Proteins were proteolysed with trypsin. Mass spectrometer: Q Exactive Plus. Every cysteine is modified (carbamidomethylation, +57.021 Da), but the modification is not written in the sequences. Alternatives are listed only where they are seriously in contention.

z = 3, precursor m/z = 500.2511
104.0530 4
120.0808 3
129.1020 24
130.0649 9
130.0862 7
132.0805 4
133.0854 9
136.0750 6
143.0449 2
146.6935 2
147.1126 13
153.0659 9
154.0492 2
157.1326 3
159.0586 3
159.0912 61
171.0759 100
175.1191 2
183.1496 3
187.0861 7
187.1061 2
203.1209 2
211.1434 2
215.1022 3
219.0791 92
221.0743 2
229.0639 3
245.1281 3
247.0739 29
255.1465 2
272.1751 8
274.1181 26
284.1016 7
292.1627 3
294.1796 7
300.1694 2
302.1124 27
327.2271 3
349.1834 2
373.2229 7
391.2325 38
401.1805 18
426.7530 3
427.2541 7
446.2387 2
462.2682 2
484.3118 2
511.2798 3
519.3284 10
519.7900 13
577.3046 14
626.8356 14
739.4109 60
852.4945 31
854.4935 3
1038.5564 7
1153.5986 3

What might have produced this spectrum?
DMVDWLGYKPFK
How sure: 0.99

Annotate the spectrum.
a2 at 219.0791 | immonium W at 159.0912 | y6 at 739.4109 | y3 at 391.2325 | y7 at 852.4945 | b2 at 247.0739 | int(DW) at 302.1124 | int(DW-CO) at 274.1181 | y1-H2O at 129.1020 | int(VDW) at 401.1805 | y10^2 at 626.8356 | y9^2 at 577.3046 | y8^2 at 519.7900 | y1 at 147.1126 | y4 at 519.3284 | int(WL-CO) at 272.1751 | y3-H2O at 373.2229 | y2 at 294.1796 | y1-NH3 at 130.0862 | immonium Y at 136.0750 | immonium M at 104.0530 | immonium F at 120.0808 | int(PF) at 245.1281 | int(YK) at 292.1627 | y7^2 at 426.7530 | b2-H2O at 229.0639 | y9 at 1153.5986 | int(VD) at 215.1022 | y8-NH3^2 at 511.2798 | int(GYK) at 349.1834 | int(GYKP) at 446.2387 | int(VD-CO) at 187.1061 | int(WL) at 300.1694 | int(LGYK) at 462.2682

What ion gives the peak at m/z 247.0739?
m/z 247.0739, ion b2, the first 2 residues (DM), charge 1+.

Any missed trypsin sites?
The peptide contains none.

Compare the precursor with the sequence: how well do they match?
The calculated m/z equals 500.2515; accordingly, the error equals -0.8 ppm.